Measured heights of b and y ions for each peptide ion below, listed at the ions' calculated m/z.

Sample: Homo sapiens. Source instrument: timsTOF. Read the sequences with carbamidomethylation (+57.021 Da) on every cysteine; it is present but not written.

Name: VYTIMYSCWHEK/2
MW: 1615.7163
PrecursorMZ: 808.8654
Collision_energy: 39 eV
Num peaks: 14
263.139 97 b2
276.155 33 y2
364.187 66 b3
413.214 46 y3
477.271 94 b4
599.294 87 y4
608.311 72 b5
759.324 100 y5
846.356 42 y6
1009.420 61 y7
1018.437 26 b8
1140.460 50 y8
1253.544 54 y9
1354.592 27 y10

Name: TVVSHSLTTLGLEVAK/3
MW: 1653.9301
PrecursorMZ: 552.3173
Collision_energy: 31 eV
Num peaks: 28
306.161 12 b6++
317.218 15 y3
365.229 15 y7++
415.753 14 y8++
446.261 12 y4
520.293 4 b10++
524.283 11 b5
559.345 23 y5
605.346 5 b12++
611.315 13 b6
616.366 100 y6
634.864 13 y12++
669.867 9 b13++
678.380 23 y13++
719.401 15 b14++
724.399 6 b7
727.914 7 y14++
729.451 41 y7
777.448 9 y15++
825.446 10 b8
830.498 19 y8
926.494 3 b9
931.546 7 y9
1044.630 5 y10
1096.600 5 b11
1131.662 10 y11
1268.721 7 y12
1355.753 5 y13

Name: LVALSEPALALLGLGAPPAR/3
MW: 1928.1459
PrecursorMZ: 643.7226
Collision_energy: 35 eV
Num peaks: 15
284.197 65 b3
440.262 37 y4
511.299 74 y5
568.320 61 y6
613.356 36 b6
681.404 48 y7
738.426 100 y8
781.445 48 b8
851.510 44 y9
894.529 65 b9
964.594 38 y10
965.567 59 b10
1078.651 55 b11
1148.715 37 y12
1489.899 18 b16

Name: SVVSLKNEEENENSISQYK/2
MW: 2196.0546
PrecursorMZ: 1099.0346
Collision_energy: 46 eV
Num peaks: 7
373.208 85 b4
438.235 36 y3
525.267 69 y4
614.387 100 b6
725.383 26 y6
857.473 47 b8
1082.511 46 y9

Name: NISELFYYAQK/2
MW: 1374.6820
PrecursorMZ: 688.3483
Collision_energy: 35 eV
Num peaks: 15
228.134 25 b2
275.171 23 y2
315.166 22 b3
346.208 18 y3
444.209 35 b4
509.272 23 y4
557.293 35 b5
672.335 100 y5
704.361 49 b6
819.404 49 y6
867.425 16 b7
932.488 24 y7
1030.488 11 b8
1061.530 29 y8
1148.562 50 y9

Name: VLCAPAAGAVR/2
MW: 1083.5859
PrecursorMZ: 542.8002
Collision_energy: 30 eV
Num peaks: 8
213.160 39 b2
402.246 48 y4
541.280 16 b5
544.320 61 y6
612.317 14 b6
872.441 100 y9
910.482 13 b10
985.525 33 y10

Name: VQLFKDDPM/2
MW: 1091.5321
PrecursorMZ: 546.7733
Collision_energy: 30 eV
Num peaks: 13
228.134 39 b2
247.111 50 y2
341.218 16 b3
362.138 30 y3
477.165 45 y4
488.287 21 b4
605.260 30 y5
731.409 14 b6
752.328 100 y6
846.436 27 b7
865.412 39 y7
943.488 37 b8
993.471 31 y8

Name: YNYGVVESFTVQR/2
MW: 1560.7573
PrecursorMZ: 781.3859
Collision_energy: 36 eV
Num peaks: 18
278.114 100 b2
303.178 84 y2
402.246 34 y3
441.177 38 b3
498.198 61 b4
503.294 42 y4
597.267 69 b5
650.362 57 y5
696.335 74 b6
737.394 82 y6
825.378 27 b7
866.437 28 y7
912.410 44 b8
965.505 60 y8
1059.478 49 b9
1064.573 15 y9
1121.595 33 y10
1284.658 35 y11

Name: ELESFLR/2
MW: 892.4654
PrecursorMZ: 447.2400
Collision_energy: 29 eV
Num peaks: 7
243.134 82 b2
288.203 40 y2
372.177 52 b3
435.271 56 y3
522.303 100 y4
651.346 82 y5
764.430 35 y6

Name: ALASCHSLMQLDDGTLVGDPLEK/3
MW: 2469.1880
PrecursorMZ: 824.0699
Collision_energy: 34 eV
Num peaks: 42
276.155 18 y2
343.198 22 b4
379.208 30 y7++
435.750 21 y8++
486.225 23 b9++
486.274 13 y9++
486.292 36 y4
503.228 14 b5
550.255 24 b10++
572.298 22 y11++
601.319 43 y5
606.797 40 b11++
629.812 29 y12++
640.287 15 b6
658.341 100 y6
664.310 18 b12++
686.354 7 y13++
721.824 27 b13++
727.319 22 b7
750.334 19 b14++
757.409 71 y7
800.858 16 b15++
840.403 26 b8
857.400 22 b16++
870.493 26 y8
906.935 24 b17++
935.445 7 b18++
971.444 13 b9
971.541 14 y9
984.491 20 y18++
992.959 28 b19++
1028.562 18 y10
1098.027 17 b21++
1099.502 14 b10
1108.022 11 y20++
1143.541 12 y21++
1143.589 17 y11
1212.586 7 b11
1258.616 10 y12
1327.613 9 b12
1371.700 14 y13
1499.662 9 b14

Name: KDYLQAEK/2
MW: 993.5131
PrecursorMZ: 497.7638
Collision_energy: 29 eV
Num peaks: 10
276.155 76 y2
407.193 95 b3
475.251 87 y4
520.277 25 b4
588.335 51 y5
648.335 78 b5
719.372 79 b6
751.398 69 y6
848.415 44 b7
866.425 100 y7